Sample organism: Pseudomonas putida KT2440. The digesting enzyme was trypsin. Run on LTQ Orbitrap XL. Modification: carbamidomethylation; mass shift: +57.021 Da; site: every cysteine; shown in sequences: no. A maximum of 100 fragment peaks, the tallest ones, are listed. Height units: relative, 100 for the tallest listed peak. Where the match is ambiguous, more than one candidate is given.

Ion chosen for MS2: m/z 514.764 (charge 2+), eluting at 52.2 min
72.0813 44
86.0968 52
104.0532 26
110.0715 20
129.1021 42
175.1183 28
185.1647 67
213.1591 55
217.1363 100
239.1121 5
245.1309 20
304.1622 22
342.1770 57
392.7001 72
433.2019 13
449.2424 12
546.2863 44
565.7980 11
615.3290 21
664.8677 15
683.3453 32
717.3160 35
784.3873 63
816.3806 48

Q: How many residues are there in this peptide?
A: It contains 8 residues.

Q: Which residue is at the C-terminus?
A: R, arginine.

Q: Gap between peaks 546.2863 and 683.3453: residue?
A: It works out to 137.0590, which fits histidine (H) (residue mass 137.0589).

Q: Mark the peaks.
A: 175.1183 y1; 304.1622 y2; 433.2019 y3; 546.2863 y4; 683.3453 y5; 342.1770 y5^2; 784.3873 y6; 392.7001 y6^2; 449.2424 y7^2; 245.1309 b2; 217.1363 a2; 239.1121 int TH; 86.0968 L/I immonium; 104.0532 M immonium; 110.0715 H immonium

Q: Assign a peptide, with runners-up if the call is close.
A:
#1 MLTHIEER	99%